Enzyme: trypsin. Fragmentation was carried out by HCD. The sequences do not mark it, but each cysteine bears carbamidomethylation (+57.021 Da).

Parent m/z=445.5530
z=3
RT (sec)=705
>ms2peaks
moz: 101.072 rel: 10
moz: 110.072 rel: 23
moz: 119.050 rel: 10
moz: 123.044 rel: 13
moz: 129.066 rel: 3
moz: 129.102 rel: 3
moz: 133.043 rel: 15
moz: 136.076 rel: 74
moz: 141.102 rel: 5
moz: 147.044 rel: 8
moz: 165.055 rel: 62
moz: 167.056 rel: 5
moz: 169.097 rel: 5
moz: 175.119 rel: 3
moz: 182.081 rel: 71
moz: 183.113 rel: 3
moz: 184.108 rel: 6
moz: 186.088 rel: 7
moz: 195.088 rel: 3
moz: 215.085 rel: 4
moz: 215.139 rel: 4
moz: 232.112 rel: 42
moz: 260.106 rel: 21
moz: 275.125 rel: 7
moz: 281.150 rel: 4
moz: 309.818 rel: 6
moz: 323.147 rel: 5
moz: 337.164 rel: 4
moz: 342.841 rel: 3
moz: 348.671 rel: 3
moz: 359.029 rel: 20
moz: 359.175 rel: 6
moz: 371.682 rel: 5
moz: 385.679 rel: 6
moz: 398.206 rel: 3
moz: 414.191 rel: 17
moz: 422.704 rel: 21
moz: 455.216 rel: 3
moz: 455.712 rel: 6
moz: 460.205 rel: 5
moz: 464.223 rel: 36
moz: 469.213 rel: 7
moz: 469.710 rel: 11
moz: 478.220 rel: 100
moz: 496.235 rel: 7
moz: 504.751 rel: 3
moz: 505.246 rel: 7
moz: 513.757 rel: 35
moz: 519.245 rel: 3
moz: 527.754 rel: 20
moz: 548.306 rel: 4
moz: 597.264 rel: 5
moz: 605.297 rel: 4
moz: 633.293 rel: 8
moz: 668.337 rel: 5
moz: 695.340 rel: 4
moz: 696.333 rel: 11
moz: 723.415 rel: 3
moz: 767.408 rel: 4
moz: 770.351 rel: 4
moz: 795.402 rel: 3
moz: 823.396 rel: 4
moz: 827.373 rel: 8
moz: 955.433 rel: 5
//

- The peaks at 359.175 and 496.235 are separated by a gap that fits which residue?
  Between the peaks lies a gap of 137.060, matching histidine (H), for which the residue mass is 137.059.

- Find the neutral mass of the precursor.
  Taking the proton mass 1.00728 off the m/z and then multiplying by 3 gives 1333.637 Da.

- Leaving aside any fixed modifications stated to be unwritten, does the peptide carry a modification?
  No, none to report.

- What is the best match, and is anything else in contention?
  CVVHHHGQVVY (99%)

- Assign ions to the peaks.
  101.07: imm(Q); 110.07: imm(H); 133.04: a_1; 136.08: imm(Y); 182.08: y_1; 186.09: int. GQ; 195.09: int. HG; 232.11: a_2; 260.11: b_2; 275.13: int. HH; 281.15: y_2; 323.15: int. HGQ; 359.18: b_3; 385.68: b_6++; 414.19: b_7++; 460.21: int. HHGQ; 469.21: b_8-H2O++; 469.71: b_8-NH3++; 478.22: b_8++; 496.24: b_4; 519.25: b_9-NH3++; 527.75: b_9++; 605.30: a_5; 633.29: b_5; 770.35: b_6; 827.37: b_7; 955.43: b_8